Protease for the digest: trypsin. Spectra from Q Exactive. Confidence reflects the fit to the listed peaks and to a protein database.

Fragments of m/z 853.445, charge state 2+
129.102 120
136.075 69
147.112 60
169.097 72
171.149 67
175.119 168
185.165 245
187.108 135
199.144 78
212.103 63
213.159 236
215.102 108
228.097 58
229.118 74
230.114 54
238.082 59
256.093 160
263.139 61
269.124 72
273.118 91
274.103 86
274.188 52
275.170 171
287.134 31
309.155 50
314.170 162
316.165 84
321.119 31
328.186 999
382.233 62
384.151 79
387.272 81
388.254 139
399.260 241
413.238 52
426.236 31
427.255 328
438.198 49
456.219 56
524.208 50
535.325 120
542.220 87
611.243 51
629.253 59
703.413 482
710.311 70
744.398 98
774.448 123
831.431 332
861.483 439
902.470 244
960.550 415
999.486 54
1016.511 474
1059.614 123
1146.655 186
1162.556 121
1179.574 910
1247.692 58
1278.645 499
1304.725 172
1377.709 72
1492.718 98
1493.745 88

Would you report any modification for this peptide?
Modifications to report: none.

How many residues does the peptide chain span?
Its length is 18 residues.

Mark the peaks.
703.413  y7
861.483  y9
960.550  y10
1146.655  y12
1304.725  y14
275.170  y3
256.093  b3-H2O
388.254  y4
1059.614  y11
774.448  y8
535.325  y5
129.102  y1-H2O
542.220  b6-H2O
274.103  b3
316.165  internal PAF
384.151  b4-H2O
269.124  internal GTQ-H2O
147.112  y1
629.253  b7-H2O
1247.692  y13
287.134  internal GTQ

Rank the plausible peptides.
DGTQGTSVVSAPAFLGAK
Match probability: 0.99

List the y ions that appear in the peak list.
y1, y3, y4, y5, y7, y8, y9, y10, y11, y12, y13 and y14.